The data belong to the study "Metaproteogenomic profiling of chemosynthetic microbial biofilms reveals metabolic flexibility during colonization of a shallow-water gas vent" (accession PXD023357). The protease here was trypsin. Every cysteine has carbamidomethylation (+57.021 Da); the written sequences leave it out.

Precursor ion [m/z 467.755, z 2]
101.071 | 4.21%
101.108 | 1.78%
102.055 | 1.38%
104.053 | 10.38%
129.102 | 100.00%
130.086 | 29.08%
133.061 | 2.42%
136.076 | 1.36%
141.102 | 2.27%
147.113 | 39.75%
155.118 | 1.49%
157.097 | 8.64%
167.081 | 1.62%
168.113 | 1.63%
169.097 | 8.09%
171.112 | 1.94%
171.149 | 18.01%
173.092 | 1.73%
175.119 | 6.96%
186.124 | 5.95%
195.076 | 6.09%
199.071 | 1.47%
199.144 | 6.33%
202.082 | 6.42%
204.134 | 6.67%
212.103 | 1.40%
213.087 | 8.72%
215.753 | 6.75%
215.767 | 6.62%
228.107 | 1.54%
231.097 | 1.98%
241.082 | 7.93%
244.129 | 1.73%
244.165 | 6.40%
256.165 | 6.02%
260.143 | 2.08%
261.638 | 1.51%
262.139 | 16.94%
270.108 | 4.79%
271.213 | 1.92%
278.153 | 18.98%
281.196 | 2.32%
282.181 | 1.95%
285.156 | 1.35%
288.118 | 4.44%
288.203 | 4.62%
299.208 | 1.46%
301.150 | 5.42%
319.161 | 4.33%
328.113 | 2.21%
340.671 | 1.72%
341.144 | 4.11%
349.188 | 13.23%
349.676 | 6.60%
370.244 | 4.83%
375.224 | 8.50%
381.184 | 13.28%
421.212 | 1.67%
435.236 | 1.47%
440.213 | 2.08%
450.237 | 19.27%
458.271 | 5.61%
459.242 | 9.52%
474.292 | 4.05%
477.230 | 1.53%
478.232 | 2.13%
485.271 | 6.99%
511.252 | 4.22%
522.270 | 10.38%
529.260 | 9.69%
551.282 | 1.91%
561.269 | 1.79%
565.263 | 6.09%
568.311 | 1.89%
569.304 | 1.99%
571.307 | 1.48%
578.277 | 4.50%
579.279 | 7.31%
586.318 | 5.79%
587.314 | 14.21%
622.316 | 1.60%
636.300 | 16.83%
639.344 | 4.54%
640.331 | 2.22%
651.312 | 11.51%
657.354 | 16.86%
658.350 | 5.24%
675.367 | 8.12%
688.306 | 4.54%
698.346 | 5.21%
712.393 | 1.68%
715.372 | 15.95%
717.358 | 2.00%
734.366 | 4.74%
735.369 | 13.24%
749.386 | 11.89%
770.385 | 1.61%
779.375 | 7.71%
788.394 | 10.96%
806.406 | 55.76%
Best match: KGLADTAMK (prob. 99%)
Formula: C39H71N11O13S; Matched intensity: 55%; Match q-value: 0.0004; Neutral mass: 933.495 Da; Order not fixed by the main ion series: none
Labelled peaks:
y1-H2O+: 129.102
y8+: 806.406
y1+: 147.113
y1-NH3+: 130.086
y4+: 450.237
y2+: 278.153
b7+: 657.354
y6+: 636.300
y3+: 349.188
y7+: 749.386
b8+: 788.394
imm. M: 104.053
precursor-NH3++: 459.242
b2-NH3+: 169.097
b5+: 485.271
y5+: 565.263
b2+: 186.124
b6+: 586.318
b4+: 370.244
internal-ADT-H2O: 270.108
b7-H2O+: 639.344
internal-ADT: 288.118
b3-H2O+: 281.196
b7-NH3+: 640.331
y2-H2O+: 260.143
b3-NH3+: 282.181
internal-GL: 171.112
a3+: 271.213
b6-H2O+: 568.311
a1+: 101.108
internal-TA: 173.092
b2-H2O+: 168.113
b8-H2O+: 770.385
b3+: 299.208